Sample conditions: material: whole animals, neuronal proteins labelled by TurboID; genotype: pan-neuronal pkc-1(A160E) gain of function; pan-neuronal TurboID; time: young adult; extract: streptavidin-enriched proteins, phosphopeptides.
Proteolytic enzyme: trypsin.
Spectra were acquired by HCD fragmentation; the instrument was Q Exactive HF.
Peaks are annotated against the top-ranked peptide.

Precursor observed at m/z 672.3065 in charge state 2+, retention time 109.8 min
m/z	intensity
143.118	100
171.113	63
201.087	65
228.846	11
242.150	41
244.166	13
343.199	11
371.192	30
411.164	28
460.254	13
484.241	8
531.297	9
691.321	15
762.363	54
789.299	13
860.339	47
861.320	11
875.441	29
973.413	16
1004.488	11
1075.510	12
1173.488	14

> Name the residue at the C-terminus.
Lysine (K)

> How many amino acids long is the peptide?
Residues: 12.

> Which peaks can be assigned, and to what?
143.118: a2; 171.113: b2; 201.087: int(AE); 242.150: b3; 244.166: y2; 343.199: a4; 371.192: b4; 411.164: y3; 460.254: y4-H3PO4; 531.297: y5-H3PO4; 691.321: y6-H3PO4; 762.363: y7-H3PO4; 789.299: y6; 860.339: y7; 875.441: y8-H3PO4; 973.413: y8; 1004.488: y9-H3PO4; 1173.488: y10

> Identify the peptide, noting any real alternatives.
GIAEIAC[Carbamidomethyl]AFS[Phospho]PK
Match confidence: firm